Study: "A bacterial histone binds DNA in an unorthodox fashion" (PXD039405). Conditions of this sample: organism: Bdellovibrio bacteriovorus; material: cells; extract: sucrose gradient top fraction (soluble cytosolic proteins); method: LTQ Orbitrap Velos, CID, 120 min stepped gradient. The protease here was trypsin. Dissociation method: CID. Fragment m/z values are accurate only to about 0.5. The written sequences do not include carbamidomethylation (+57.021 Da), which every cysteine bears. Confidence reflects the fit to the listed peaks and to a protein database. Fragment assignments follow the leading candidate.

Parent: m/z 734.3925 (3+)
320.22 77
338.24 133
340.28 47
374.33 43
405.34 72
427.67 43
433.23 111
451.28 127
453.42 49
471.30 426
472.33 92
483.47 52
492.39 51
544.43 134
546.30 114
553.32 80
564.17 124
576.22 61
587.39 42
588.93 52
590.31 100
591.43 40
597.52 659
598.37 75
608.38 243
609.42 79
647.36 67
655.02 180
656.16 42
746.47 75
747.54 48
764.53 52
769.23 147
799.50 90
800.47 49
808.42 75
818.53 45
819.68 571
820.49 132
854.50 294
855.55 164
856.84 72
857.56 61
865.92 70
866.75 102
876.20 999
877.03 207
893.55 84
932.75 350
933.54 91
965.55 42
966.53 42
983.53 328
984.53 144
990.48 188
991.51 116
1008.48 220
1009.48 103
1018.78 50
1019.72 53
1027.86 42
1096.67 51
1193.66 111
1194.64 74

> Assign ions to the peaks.
y3 +NLK (374.33), y4 +P (471.30), y5 +H (608.38), y7 +FV (854.50), y8 +E (983.53), y8²⁺ (492.39), y9 +I (1096.67), y10 +P (1193.66), y10²⁺ (597.52), y11²⁺ +D (655.02), y13²⁺ +VE (769.23), y14²⁺ +T (819.68), y15²⁺ +I (876.20), y16²⁺ +I (932.75), b3 +EAH (338.24), b4 +I (451.28), b7 +ITV (764.53), b8 +E (893.55), b9 +D (1008.48), b10²⁺ +P (553.32), b15²⁺ (865.92), y5-H2O (590.31), y8-H2O (965.55), b3-H2O (320.22), b4-H2O (433.23), b5-H2O (546.30), b6-H2O (647.36), b7-H2O (746.47), b9-H2O (990.48), b10-H2O²⁺ (544.43), y4 M+1 (472.33), y5-H2O M+1 (591.43), y5 M+1 (609.42), y7 M+1 (855.55), y8 M+1 (984.53), b9-H2O M+1 (991.51), b9 M+1 (1009.48), y10 M+1 (1194.64)

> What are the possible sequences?
EAHIITVEDPIEFVHPNLK, probability 0.99

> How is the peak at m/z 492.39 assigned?
m/z 492.39 is identified as y8²⁺, representing the last 8 residues (EFVHPNLK), charge 2+.

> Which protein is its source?
PilT (pilT, D3K483, Bdellovibrio bacteriovorus), residues 153 to 171 (not unique: other genes encoding it, 4).

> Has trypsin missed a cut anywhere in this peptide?
No site was missed.

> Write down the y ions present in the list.
y3, y4, y5, y7, y8, y9, y10, y11, y13, y14, y15 and y16.